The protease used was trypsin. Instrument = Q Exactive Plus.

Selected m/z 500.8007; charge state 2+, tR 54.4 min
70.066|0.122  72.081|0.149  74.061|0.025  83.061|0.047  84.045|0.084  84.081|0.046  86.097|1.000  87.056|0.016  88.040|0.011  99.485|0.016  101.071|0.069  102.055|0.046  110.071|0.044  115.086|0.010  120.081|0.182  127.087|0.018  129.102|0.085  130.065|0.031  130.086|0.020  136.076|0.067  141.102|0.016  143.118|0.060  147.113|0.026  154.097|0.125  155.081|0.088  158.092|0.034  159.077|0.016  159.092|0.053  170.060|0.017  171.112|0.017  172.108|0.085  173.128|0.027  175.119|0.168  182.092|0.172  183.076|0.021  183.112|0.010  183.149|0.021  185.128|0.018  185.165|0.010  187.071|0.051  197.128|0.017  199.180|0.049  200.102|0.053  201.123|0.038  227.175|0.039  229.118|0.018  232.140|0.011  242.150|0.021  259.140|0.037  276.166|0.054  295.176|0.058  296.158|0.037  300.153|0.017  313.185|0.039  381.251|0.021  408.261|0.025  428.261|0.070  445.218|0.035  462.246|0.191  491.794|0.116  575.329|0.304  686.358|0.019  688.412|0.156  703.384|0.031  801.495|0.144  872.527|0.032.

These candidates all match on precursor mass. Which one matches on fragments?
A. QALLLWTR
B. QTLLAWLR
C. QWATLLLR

Best fit: A

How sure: 99%
Fragment ions: 86.10 (imm(L/I)), 575.33 (y(4)), 462.25 (y(3)), 182.09 (b(2)-18), 175.12 (y(1)), 688.41 (y(5)), 801.50 (y(6)), 491.79 (p-18^2), 172.11 (a(2)), 84.05 (imm(Q-17)), 428.26 (y(7)-17^2), 101.07 (a(1)), 295.18 (b(3)-18), 276.17 (y(2)), 159.09 (imm(W)), 200.10 (b(2)), 199.18 (int LL-28), 313.19 (b(3)), 227.18 (int LL), 296.16 (b(3)-17), 259.14 (y(2)-17), 445.22 (y(3)-17), 158.09 (y(1)-17), 872.53 (y(7)), 408.26 (b(4)-18), 74.06 (imm(T)), 183.08 (b(2)-17), 185.13 (int AL)